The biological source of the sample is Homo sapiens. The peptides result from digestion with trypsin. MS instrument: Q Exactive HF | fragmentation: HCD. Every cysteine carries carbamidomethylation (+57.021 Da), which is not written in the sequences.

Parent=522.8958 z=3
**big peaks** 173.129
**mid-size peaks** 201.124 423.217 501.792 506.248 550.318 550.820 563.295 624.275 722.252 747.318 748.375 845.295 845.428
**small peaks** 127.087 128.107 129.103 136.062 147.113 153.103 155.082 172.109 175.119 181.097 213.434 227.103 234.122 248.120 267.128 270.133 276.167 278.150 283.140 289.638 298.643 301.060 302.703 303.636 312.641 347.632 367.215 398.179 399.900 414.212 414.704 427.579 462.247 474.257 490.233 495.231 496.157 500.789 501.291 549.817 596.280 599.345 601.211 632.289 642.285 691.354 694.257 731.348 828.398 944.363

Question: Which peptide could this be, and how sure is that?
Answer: {"GDRS(+79.97)PEPGQTWTR": 0.99}

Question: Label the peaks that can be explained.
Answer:
y_1+	175.119
b_5-H3PO4++	248.120
y_2+	276.167
int. PGQ	283.140
b_6-H3PO4++	312.641
b_4-H3PO4+	398.179
y_7-H2O++	414.212
y_7-NH3++	414.704
y_7++	423.217
y_3+	462.247
precursor-H3PO4+++	490.233
b_5-H3PO4+	495.231
b_4+	496.157
y_4+	563.295
b_6-H3PO4+	624.275
y_5+	691.354
a_6+	694.257
b_6+	722.252
y_6-NH3+	731.348
y_6+	748.375
y_7-NH3+	828.398
y_7+	845.428

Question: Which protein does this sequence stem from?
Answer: Neuroblast differentiation-associated protein AHNAK (AHNAK, Q09666), residues 90 to 102.

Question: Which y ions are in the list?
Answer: y1, y2, y3, y4, y5, y6 and y7.